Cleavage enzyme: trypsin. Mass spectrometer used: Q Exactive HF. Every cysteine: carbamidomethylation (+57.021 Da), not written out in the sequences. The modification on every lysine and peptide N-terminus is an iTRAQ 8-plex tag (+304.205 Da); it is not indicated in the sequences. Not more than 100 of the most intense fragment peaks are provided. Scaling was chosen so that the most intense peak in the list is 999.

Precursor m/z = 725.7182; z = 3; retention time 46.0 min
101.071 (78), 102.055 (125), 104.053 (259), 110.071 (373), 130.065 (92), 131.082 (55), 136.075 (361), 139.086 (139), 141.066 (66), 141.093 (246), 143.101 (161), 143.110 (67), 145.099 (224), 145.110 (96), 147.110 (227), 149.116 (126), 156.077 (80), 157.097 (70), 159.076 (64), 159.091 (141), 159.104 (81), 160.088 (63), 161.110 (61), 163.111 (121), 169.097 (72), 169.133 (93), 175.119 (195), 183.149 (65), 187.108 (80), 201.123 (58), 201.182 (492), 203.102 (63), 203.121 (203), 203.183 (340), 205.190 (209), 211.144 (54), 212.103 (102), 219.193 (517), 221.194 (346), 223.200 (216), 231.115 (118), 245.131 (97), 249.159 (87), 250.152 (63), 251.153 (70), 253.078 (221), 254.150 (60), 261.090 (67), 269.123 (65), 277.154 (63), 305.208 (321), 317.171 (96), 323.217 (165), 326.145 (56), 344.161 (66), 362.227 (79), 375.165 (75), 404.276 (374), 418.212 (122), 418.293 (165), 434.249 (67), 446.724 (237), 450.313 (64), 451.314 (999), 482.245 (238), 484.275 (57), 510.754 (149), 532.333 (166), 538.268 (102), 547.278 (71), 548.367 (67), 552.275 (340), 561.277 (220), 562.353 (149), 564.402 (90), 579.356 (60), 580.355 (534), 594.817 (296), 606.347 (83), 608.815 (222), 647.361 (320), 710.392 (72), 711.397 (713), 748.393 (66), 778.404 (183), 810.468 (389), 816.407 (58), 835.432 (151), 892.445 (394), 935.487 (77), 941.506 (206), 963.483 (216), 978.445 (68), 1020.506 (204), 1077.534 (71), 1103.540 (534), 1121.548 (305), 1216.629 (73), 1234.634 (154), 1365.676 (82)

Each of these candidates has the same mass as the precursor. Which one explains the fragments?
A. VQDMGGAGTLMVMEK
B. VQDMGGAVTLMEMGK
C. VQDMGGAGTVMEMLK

A
Count the b and y ions that match: 16 for A, 8 for B and 11 for C.

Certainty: 99%
Peak labels: [(451.31, "y1"), (580.36, "y2"), (711.40, "y3"), (810.47, "y4"), (941.51, "y5"), (404.28, "b1"), (532.33, "b2"), (647.36, "b3"), (778.40, "b4"), (835.43, "b5"), (892.45, "b6"), (963.48, "b7"), (1020.51, "b8"), (1121.55, "b9"), (1234.63, "b10"), (1365.68, "b11"), (562.35, "y2-18"), (1103.54, "b9-18"), (1216.63, "b10-18"), (935.49, "a7"), (101.07, "immonium Q"), (102.06, "immonium E"), (104.05, "immonium M")]